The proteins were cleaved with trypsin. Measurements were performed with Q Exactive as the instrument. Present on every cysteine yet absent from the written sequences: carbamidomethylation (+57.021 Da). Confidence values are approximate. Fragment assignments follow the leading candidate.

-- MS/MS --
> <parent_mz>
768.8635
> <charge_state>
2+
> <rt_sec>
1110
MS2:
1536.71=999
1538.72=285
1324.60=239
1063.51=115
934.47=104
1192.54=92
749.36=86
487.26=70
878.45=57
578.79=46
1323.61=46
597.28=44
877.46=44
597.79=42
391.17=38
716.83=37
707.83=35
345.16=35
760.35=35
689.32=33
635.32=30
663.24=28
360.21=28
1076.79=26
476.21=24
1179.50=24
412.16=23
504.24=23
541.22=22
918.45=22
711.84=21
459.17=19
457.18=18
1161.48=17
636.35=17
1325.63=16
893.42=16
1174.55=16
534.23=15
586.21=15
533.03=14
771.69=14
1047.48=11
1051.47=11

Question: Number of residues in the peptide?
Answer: Number of residues: 13.

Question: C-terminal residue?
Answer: Arginine, written R.

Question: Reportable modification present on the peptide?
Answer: No modification to report.

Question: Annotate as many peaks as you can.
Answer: 487.26 y4; 749.36 y6; 877.46 y7; 934.47 y8; 1063.51 y9; 1192.54 y10; 1323.61 y11; 711.84 y12²⁺; 345.16 b3; 1174.55 y10-H2O; 586.21 b5-NH3; 1161.48 b10-NH3; 760.35 precursor-NH3²⁺; 1536.71 precursor

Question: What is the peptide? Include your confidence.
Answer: NVMEEGKDFQPSR [99%]

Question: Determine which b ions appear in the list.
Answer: b3.

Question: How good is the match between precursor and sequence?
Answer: That is an error of +5.6 ppm, since the calculated m/z is 768.8592.